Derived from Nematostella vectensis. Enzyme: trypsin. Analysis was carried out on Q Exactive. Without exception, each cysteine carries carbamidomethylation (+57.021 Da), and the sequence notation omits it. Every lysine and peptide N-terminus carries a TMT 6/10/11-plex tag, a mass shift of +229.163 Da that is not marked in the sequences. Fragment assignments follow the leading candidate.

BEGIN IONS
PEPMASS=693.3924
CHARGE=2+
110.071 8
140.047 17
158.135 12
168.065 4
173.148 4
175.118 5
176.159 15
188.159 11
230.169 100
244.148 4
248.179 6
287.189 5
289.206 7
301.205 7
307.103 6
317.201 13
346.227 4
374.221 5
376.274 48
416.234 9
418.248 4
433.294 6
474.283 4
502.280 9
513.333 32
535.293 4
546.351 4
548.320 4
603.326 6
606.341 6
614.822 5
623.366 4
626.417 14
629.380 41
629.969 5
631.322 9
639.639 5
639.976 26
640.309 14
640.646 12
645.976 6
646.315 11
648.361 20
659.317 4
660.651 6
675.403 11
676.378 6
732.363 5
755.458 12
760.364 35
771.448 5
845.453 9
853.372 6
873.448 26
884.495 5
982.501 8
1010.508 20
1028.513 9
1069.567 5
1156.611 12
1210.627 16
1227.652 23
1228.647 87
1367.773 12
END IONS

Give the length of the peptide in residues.
8 amino acid residues.

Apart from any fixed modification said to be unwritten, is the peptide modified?
No.

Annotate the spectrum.
mz,ion
376.274,y1
513.333,y2
626.417,y3
755.458,y4
884.495,y5
535.293,y7++
317.201,b1
374.221,b2
502.280,b3
631.322,b4
760.364,b5
873.448,b6
1010.508,b7
289.206,a1
346.227,a2
474.283,a3
603.326,a4
845.453,a6
110.071,immonium H
230.169,whole tag

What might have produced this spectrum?
SGQEELHK, 99%

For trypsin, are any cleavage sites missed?
No missed cleavages.

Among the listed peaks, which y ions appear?
y1, y2, y3, y4, y5 and y7.